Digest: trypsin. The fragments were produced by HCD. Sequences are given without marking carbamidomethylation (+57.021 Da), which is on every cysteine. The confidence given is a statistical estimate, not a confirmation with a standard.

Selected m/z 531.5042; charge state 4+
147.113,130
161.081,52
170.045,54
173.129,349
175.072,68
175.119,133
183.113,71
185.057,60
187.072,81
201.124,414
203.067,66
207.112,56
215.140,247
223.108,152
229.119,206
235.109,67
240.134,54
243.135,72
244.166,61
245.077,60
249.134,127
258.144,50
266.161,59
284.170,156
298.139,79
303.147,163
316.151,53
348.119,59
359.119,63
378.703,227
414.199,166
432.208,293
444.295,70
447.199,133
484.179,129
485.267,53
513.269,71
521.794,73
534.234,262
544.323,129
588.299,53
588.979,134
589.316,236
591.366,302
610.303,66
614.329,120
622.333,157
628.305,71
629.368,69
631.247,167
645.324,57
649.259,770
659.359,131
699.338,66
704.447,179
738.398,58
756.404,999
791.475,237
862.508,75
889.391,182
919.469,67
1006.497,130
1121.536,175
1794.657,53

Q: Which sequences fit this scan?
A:
* KESSVGGEDLDSYPDFLHK, probability 99%

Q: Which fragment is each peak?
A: 756.404 is y6, 432.208 is b4, 378.703 is y6²⁺, 889.391 is b9, 1121.536 is y9, 414.199 is b4-H2O, 284.170 is y2, 659.359 is y5, 1006.497 is y8, 147.113 is y1, 544.323 is y4, 298.139 is internal-LDS-H2O, 628.305 is b7-NH3, 513.269 is b5-H2O, 919.469 is y7, 610.303 is internal-PDFLH, 359.119 is internal-GGED, 266.161 is y2-H2O, 738.398 is y6-H2O, 645.324 is b7, 240.134 is b2-H2O, 588.299 is b6, 316.151 is internal-LDS, 258.144 is b2

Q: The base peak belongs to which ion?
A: m/z 756.404 represents y6, namely the last 6 residues (PDFLHK), charge 1+.